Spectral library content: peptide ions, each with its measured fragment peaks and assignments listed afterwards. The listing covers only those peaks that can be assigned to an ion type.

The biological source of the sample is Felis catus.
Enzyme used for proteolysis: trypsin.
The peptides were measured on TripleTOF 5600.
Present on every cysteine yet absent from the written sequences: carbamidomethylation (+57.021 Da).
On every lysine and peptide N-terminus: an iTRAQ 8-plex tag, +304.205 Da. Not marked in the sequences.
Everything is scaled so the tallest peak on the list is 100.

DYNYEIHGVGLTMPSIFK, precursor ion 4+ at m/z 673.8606
1565.804 | 19% = b11
1452.731 | 41% = b10
1395.700 | 33% = b9
1102.556 | 33% = b6
1085.501 | 16% = b6-17
1074.550 | 17% = a6
989.433 | 65% = b5
860.399 | 35% = b4
798.496 | 27% = y4
697.343 | 14% = b3
648.815 | 56% = b8(2+)
620.803 | 24% = b7(2+)+i
620.296 | 18% = b7(2+)
598.392 | 43% = y2
583.300 | 16% = b2
451.320 | 100% = y1
294.156 | 14% = internal HGV
136.076 | 22% = Imm-Y
110.072 | 33% = Imm-H
Probability correct: 99%

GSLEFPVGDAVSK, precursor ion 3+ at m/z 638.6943
1206.640 | 4% = b9
1034.578 | 2% = b7
935.513 | 3% = b6
880.506 | 13% = y6
838.463 | 67% = b5
823.479 | 3% = y5
820.457 | 3% = b5-18
708.443 | 3% = y4
691.390 | 100% = b4
663.395 | 18% = a4
562.347 | 25% = b3
544.338 | 6% = b3-18
538.349 | 51% = y2
534.355 | 9% = a3
451.314 | 16% = y1
449.266 | 22% = b2
440.210 | 3% = internal PVGDA
431.256 | 8% = b2-18
421.276 | 4% = a2
369.177 | 25% = internal PVGD
362.232 | 10% = b1
305.212 | 6% = cleaved tag
254.150 | 6% = internal PVG
245.128 | 2% = internal FP
244.093 | 5% = internal GDA
197.128 | 11% = internal PV
187.072 | 2% = internal DA
169.133 | 19% = internal PV-28
Probability correct: 99%

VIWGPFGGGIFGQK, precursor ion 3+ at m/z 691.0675
1288.749 | 10% = b10
1175.668 | 34% = b9
1118.621 | 15% = b8
1067.608 | 13% = y8
783.466 | 36% = y4
760.464 | 59% = b4
703.433 | 16% = b3
675.450 | 12% = a3
636.395 | 37% = y3
619.377 | 11% = y3-17
579.381 | 10% = y2
562.349 | 20% = y2-17
517.368 | 86% = b2
489.361 | 12% = a2
451.325 | 26% = y1
404.284 | 100% = b1
376.285 | 20% = a1
Probability correct: 99%